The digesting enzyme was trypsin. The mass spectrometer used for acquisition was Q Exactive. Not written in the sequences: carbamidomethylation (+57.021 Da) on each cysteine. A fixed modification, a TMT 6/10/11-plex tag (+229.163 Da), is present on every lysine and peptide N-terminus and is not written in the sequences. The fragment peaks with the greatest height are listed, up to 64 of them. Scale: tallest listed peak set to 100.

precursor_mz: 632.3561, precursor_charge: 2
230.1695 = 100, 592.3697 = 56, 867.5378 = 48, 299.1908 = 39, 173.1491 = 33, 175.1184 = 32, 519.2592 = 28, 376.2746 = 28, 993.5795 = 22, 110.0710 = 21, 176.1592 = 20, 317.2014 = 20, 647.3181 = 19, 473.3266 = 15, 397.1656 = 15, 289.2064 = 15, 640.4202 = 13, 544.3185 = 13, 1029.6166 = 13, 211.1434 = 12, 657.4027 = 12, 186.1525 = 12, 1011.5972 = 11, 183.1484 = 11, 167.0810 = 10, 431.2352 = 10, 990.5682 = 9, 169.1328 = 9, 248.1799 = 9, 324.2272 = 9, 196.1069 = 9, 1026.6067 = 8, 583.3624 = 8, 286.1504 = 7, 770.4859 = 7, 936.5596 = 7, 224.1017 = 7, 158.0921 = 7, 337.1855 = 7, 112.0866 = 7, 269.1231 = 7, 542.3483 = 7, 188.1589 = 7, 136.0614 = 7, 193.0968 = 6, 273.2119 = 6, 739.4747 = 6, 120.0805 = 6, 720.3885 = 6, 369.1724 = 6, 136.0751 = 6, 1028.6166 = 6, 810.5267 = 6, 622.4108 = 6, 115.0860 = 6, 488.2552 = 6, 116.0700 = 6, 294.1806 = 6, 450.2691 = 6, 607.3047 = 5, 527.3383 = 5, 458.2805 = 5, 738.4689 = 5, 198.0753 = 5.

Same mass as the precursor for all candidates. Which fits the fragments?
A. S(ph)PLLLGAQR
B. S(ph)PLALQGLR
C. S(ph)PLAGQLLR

The peptide is S(ph)PLLLGAQR (A).

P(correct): 0.99
What each peak is: immonium R-17 = 112.0866 | y1-17 = 158.0921 | y1 = 175.1184 | tag ion = 230.1695 | y2-17 = 286.1504 | int. PLL = 324.2272 | a1 = 369.1724 | b1 = 397.1656 | y4 = 431.2352 | y5 = 544.3185 | parent-98^2+ = 583.3624 | b3 = 607.3047 | b4-98 = 622.4108 | y6 = 657.4027 | b4 = 720.3885 | y7 = 770.4859 | y8 = 867.5378